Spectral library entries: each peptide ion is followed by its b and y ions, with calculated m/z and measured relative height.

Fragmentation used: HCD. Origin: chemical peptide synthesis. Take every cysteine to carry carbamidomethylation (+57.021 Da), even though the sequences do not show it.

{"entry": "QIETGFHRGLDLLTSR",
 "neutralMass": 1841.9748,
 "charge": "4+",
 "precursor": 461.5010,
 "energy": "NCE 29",
 "peakList": [[175.119,14,"y1"],[182.103,3,"y3 2+"],[238.645,4,"y4 2+"],[242.150,2,"b2"],[262.151,16,"y2"],[344.205,1,"y9 3+"],[363.199,100,"y3"],[389.891,2,"y10 3+"],[418.879,1,"b11 3+"],[457.921,3,"y12 3+"],[476.283,28,"y4"],[491.604,10,"y13 3+"],[515.804,6,"y9 2+"],[534.618,5,"y14 3+"],[572.313,2,"y15 3+"],[584.333,16,"y10 2+"],[589.367,10,"y5"],[627.815,12,"b11 2+"],[657.867,4,"y11 2+"],[684.357,6,"b12 2+"],[686.378,17,"y12 2+"],[704.394,4,"y6"],[736.902,10,"y13 2+"],[801.423,5,"y14 2+"],[874.499,2,"y8"]]}

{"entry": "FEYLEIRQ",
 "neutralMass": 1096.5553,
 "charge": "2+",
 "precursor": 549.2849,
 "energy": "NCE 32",
 "peakList": [[147.076,2,"y1"],[277.118,45,"b2"],[303.178,6,"y2"],[416.262,26,"y3"],[440.182,7,"b3"],[545.304,42,"y4"],[658.388,41,"y5"],[821.452,100,"y6"],[950.494,19,"y7"],[951.493,6,"b7"]]}

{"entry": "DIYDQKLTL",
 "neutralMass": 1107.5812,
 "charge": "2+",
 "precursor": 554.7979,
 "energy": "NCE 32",
 "peakList": [[132.102,64,"y1"],[229.118,100,"b2"],[233.150,64,"y2"],[392.182,7,"b3"],[440.742,14,"y7 2+"],[474.329,50,"y4"],[507.209,14,"b4"],[602.387,50,"y5"],[635.267,7,"b5"],[717.414,57,"y6"],[763.362,7,"b6"],[876.446,36,"b7"],[880.477,71,"y7"],[977.494,14,"b8"]]}

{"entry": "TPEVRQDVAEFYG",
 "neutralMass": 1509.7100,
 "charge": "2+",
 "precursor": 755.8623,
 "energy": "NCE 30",
 "peakList": [[199.108,6,"b2"],[239.103,64,"y2"],[328.150,6,"b3"],[386.171,12,"y3"],[413.706,13,"b7 2+"],[427.219,3,"b4"],[463.241,17,"b8 2+"],[498.759,30,"b9 2+"],[563.280,85,"b10 2+"],[583.320,4,"b5"],[592.291,2,"y10 2+"],[636.815,19,"b11 2+"],[711.378,2,"b6"],[718.346,2,"b12 2+"],[826.405,16,"b7"],[925.474,22,"b8"],[996.511,25,"b9"],[1084.506,4,"y9"],[1125.553,100,"b10"],[1183.574,2,"y10"],[1272.622,53,"b11"],[1312.617,2,"y11"]]}

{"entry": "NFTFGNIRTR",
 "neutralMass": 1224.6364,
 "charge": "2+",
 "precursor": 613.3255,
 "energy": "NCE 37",
 "peakList": [[175.119,62,"y1"],[262.119,100,"b2"],[276.167,31,"y2"],[330.201,4,"y5 2+"],[358.712,10,"y6 2+"],[363.166,32,"b3"],[432.246,28,"y7 2+"],[482.770,63,"y8 2+"],[526.270,2,"b9 2+"],[545.352,7,"y4"],[556.304,49,"y9 2+"],[567.256,1,"b5"],[659.395,6,"y5"],[716.416,39,"y6"],[794.383,2,"b7"],[863.485,38,"y7"],[950.484,8,"b8"],[964.532,58,"y8"],[1051.532,4,"b9"],[1111.601,3,"y9"]]}

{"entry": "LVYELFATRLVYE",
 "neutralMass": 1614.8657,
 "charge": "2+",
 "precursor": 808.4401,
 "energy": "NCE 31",
 "peakList": [[148.060,29,"y1"],[213.160,51,"b2"],[311.124,100,"y2"],[376.223,18,"b3"],[505.266,28,"b4"],[547.306,19,"b9 2+"],[618.350,9,"b5"],[679.377,11,"y5"],[780.425,33,"y6"],[851.462,50,"y7"],[998.531,88,"y8"],[1093.604,21,"b9"],[1111.615,41,"y9"],[1206.688,28,"b10"],[1240.657,14,"y10"],[1305.757,74,"b11"],[1403.721,33,"y11"]]}

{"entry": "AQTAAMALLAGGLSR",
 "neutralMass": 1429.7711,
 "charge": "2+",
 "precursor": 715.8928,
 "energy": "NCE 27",
 "peakList": [[175.119,8,"y1"],[200.103,57,"b2"],[262.151,11,"y2"],[301.151,28,"b3"],[372.188,9,"b4"],[432.257,20,"y4"],[443.225,20,"b5"],[489.278,82,"y5"],[560.315,86,"y6"],[574.265,10,"b6"],[616.345,5,"y13 2+"],[645.302,13,"b7"],[673.399,83,"y7"],[758.387,17,"b8"],[786.483,74,"y8"],[857.520,100,"y9"],[871.471,7,"b9"],[942.508,7,"b10"],[988.561,97,"y10"],[1059.598,81,"y11"],[1130.635,49,"y12"],[1231.683,84,"y13"]]}

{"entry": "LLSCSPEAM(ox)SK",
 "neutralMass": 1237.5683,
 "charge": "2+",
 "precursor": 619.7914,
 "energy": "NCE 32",
 "peakList": [[147.113,1,"y1"],[227.175,56,"b2"],[234.145,6,"y2"],[314.207,15,"b3"],[339.660,8,"y6 2+"],[381.180,12,"y3"],[452.217,17,"y4"],[463.191,6,"y8 2+"],[506.707,4,"y9 2+"],[563.249,4,"y10 2+"],[581.260,5,"y5"],[678.313,87,"y6"],[765.345,55,"y7"],[925.375,24,"y8"],[1012.407,100,"y9"],[1125.491,8,"y10"]]}

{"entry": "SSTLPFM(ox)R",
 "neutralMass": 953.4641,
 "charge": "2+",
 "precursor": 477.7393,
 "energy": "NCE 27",
 "peakList": [[175.071,5,"b2"],[175.119,2,"y1"],[276.119,13,"b3"],[283.641,26,"y4 2+"],[340.183,4,"y5 2+"],[389.203,2,"b4"],[469.223,3,"y3"],[566.276,100,"y4"],[679.360,12,"y5"],[780.407,10,"y6"]]}

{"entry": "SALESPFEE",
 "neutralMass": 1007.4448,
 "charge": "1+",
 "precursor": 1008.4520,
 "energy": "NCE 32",
 "peakList": [[148.060,1,"y1"],[159.076,7,"b2"],[272.160,17,"b3"],[401.203,8,"b4"],[424.171,18,"y3"],[488.235,6,"b5"],[521.224,100,"y4"],[585.288,3,"b6"],[608.256,27,"y5"],[732.356,3,"b7"],[861.399,1,"b8"]]}

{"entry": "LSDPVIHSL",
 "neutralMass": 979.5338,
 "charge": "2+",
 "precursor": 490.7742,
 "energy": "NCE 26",
 "peakList": [[110.071,5,"immonium H"],[132.102,11,"y1"],[201.123,37,"b2"],[316.150,20,"b3"],[333.203,27,"y6 2+"],[356.193,28,"y3"],[390.716,30,"y7 2+"],[469.277,13,"y4"],[665.398,100,"y6"],[780.425,57,"y7"],[849.446,9,"b8"],[867.457,47,"y8"]]}

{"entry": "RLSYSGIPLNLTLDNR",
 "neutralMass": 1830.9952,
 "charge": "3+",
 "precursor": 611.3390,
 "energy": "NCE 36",
 "peakList": [[175.119,10,"y1"],[289.162,66,"y2"],[389.216,1,"b7 2+"],[404.189,10,"y3"],[437.743,4,"b8 2+"],[517.273,20,"y4"],[520.288,4,"b4"],[528.296,4,"y9 2+"],[607.320,4,"b5"],[607.848,2,"b11 2+"],[618.321,54,"y5"],[664.341,100,"b6"],[731.405,30,"y6"],[777.425,96,"b7"],[845.448,63,"y7"],[958.532,19,"y8"],[987.562,9,"b9"],[1055.584,32,"y9"],[1101.605,16,"b10"]]}